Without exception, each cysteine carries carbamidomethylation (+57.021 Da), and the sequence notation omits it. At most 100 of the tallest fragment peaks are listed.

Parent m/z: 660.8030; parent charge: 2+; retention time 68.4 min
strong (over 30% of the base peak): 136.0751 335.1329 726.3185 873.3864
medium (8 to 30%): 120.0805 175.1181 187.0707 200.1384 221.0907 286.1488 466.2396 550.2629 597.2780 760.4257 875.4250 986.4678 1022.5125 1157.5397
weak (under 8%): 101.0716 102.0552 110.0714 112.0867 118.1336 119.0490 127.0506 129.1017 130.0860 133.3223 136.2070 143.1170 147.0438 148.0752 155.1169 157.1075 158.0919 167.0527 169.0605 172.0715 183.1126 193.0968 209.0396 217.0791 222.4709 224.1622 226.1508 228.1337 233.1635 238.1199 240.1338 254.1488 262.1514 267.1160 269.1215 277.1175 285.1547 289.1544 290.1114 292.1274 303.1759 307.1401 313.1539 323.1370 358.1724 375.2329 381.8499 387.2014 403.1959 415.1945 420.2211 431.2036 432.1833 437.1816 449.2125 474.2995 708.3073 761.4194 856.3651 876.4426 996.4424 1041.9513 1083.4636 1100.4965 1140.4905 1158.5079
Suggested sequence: YGNLFEMYQR
Probability correct: 0.99
Modified residues: none
Formula: C60H85N15O17S
Taxon: Nitrospira moscoviensis
Precursor neutral mass: 1319.591 Da
Identified fragments:
mz,ion
136.0751,Imm-Y
873.3864,y6
335.1329,b3
726.3185,y5
175.1181,y1
597.2780,y4
120.0805,Imm-F
221.0907,b2
200.1384,NL-CO internal
466.2396,y3
986.4678,y7
1157.5397,y9
286.1488,y2-NH3
193.0968,a2
303.1759,y2
172.0715,GN internal
277.1175,FE internal
285.1547,GNL internal
158.0919,y1-NH3
112.0867,Imm-R-NH3
449.2125,y3-NH3
307.1401,a3
708.3073,y5-H2O
292.1274,YQ internal
228.1337,NL internal
102.0552,Imm-E
856.3651,y6-NH3
157.1075,y1-H2O
101.0716,Imm-Q

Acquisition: The sample was prepared from Nitrospira moscoviensis. Experimental condition: run type: fraction series; strain: M-1; genome: NZ_CP011801.1; material: cells; medium: NOB mineral salts medium with nitrite; setting: membrane bioreactor, steady state; extract: soluble protein fraction, high pH reversed-phase fractionated; fraction: high pH fraction 5. The digestion used trypsin. The instrument in this experiment was Q Exactive.